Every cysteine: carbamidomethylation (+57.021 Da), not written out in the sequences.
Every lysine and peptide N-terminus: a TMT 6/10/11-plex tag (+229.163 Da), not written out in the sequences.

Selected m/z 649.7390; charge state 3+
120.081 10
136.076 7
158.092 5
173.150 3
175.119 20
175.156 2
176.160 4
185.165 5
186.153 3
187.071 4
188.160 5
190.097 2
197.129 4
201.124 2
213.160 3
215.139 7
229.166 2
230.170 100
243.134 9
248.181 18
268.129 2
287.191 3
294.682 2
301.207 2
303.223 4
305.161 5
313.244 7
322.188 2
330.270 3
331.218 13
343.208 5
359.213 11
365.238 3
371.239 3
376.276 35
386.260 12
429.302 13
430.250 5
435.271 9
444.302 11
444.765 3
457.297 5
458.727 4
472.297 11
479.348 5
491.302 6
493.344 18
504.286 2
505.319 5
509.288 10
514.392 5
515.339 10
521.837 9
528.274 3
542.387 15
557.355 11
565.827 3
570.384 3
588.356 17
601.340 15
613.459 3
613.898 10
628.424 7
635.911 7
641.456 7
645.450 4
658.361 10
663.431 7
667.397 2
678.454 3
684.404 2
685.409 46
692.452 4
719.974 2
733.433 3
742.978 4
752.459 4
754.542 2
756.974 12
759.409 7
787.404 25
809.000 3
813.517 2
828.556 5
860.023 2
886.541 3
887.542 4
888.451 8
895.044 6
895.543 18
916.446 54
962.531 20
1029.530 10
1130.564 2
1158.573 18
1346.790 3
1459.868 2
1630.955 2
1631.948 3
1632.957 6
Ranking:
- TLALKPTSLELFR | 99%
Monoisotopic mass: 1946.1970 Da
Matched intensity: 31%
Cleavages seen: 10 of 12
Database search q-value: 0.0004
Protein: Engulfment and cell motility protein 3 (ELMO3, Q96BJ8)
Protein positions: 478-490
Residues the ladder does not order: P6-S8
Interpreted peaks:
| m/z | ion |
|---|---|
| 120.081 | immonium F |
| 158.092 | y1-NH3 |
| 175.119 | y1 |
| 230.170 | tag ion |
| 303.223 | a1 |
| 305.161 | y2-NH3 |
| 322.188 | y2 |
| 331.218 | b1 |
| 435.271 | y3 |
| 444.302 | b2 |
| 493.344 | b5 2+ |
| 515.339 | b3 |
| 628.424 | b4 |
| 635.911 | b8 2+ |
| 692.452 | b9 2+ |
| 752.459 | y11 2+ |
| 756.974 | b10 2+ |
| 809.000 | y12 2+ |
| 813.517 | b11 2+ |
| 962.531 | y8 |

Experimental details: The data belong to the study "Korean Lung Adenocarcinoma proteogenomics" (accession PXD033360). The sample derives from Homo sapiens. Conditions of this sample: material: lung tissue; clinical group: never-smoker lung adenocarcinoma without EGFR or ALK alteration; extract: tryptic peptides, high-pH reversed-phase fraction, global proteome; fraction: 5. The enzyme used for digestion was trypsin. The measurements used Q Exactive as the mass spectrometer and HCD for fragmentation.